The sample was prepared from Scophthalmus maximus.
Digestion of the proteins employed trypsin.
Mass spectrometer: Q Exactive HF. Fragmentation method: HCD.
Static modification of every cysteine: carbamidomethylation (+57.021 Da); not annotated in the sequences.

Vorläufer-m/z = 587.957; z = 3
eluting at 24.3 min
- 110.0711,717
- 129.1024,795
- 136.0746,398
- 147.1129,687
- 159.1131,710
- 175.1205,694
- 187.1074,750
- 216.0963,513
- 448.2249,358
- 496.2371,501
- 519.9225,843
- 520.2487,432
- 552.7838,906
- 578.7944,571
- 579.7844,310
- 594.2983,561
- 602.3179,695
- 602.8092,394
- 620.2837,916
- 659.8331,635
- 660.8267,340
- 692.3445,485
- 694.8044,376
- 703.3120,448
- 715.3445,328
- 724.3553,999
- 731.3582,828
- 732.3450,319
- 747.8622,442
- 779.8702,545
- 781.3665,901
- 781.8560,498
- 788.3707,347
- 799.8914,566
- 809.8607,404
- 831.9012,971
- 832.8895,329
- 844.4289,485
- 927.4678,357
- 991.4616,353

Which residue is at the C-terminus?
R = arginine.

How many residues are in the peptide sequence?
Length: 14 residues.

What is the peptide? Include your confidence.
VSQEDVLM[Oxidation]LHQQYR (secure, 99%)

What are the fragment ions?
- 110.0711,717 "immonium H"
- 129.1024,795 "n/a"
- 136.0746,398 "immonium Y"
- 147.1129,687 "n/a"
- 159.1131,710 "a2"
- 175.1205,694 "y1"
- 187.1074,750 "b2"
- 216.0963,513 "int. SQ"
- 448.2249,358 "n/a"
- 496.2371,501 "y7^2"
- 519.9225,843 "n/a"
- 520.2487,432 "n/a"
- 552.7838,906 "y8^2"
- 578.7944,571 "n/a"
- 579.7844,310 "n/a"
- 594.2983,561 "y4"
- 602.3179,695 "y9^2"
- 602.8092,394 "n/a"
- 620.2837,916 "n/a"
- 659.8331,635 "y10^2"
- 660.8267,340 "n/a"
- 692.3445,485 "n/a"
- 694.8044,376 "n/a"
- 703.3120,448 "n/a"
- 715.3445,328 "y11-18^2"
- 724.3553,999 "y11^2"
- 731.3582,828 "y5"
- 732.3450,319 "n/a"
- 747.8622,442 "n/a"
- 779.8702,545 "y12-17^2"
- 781.3665,901 "n/a"
- 781.8560,498 "n/a"
- 788.3707,347 "y12^2"
- 799.8914,566 "n/a"
- 809.8607,404 "n/a"
- 831.9012,971 "y13^2"
- 832.8895,329 "n/a"
- 844.4289,485 "y6"
- 927.4678,357 "n/a"
- 991.4616,353 "y7"